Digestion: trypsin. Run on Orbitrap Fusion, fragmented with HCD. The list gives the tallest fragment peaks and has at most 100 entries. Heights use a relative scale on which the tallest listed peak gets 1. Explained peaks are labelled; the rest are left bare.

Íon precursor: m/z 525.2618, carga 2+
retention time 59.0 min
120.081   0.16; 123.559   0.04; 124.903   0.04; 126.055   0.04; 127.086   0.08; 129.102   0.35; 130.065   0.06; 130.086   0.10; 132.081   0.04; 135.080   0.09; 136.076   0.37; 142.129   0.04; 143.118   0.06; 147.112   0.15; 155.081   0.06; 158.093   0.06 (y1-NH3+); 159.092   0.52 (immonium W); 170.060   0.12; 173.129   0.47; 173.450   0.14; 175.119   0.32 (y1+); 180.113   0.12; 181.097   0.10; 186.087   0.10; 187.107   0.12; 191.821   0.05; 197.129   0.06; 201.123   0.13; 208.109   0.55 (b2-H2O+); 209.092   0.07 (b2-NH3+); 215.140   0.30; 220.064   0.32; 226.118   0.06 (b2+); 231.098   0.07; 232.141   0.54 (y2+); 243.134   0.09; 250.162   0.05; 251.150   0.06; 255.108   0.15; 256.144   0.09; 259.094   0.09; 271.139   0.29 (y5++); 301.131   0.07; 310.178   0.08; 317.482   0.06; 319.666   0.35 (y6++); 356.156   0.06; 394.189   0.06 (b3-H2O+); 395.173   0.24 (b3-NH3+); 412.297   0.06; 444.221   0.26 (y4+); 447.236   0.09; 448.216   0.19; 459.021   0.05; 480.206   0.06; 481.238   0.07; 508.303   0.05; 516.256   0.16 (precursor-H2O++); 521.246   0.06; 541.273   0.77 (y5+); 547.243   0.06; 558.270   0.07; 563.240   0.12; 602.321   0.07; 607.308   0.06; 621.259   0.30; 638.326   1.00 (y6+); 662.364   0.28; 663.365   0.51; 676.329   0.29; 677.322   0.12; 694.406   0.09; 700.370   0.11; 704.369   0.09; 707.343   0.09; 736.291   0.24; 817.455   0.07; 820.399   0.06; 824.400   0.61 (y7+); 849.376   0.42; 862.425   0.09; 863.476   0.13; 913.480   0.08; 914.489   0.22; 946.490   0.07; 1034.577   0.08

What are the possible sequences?
QPWPPPDGR
How sure: 0.99